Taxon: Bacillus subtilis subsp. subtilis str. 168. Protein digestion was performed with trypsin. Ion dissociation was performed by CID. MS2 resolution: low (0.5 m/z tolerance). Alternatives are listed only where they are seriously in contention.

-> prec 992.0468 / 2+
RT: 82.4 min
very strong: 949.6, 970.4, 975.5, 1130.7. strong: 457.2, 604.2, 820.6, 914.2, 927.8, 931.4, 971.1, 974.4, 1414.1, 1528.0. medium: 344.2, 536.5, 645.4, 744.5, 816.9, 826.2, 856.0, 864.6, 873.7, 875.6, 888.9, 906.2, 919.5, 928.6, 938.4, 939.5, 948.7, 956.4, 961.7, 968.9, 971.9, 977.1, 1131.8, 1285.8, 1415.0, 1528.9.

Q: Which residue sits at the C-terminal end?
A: That is lysine (K).

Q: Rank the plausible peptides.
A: (carb)-IVSINPADKEEVVGRVSK, probability 85%; none of these, probability 15%

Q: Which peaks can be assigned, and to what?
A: y6 (645.4), y7 (744.5), b15 2+ (826.2), y16 2+ (864.6), y8 (873.7), b16 2+ (875.6), y17 2+ (914.2), y10 (1130.7), y10 iso1 (1131.8), y13 (1414.1), y13 iso1 (1415.0), y14 (1528.0), y14 iso1 (1528.9)

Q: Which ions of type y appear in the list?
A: y6, y7, y8, y10, y13, y14, y16 and y17.

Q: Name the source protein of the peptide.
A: 1-pyrroline-5-carboxylate dehydrogenase 2 (putC, P94391), residues 52 to 69.

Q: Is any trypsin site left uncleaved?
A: Yes: after K9 and R15 (2 in all).

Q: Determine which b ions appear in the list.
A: b15 and b16.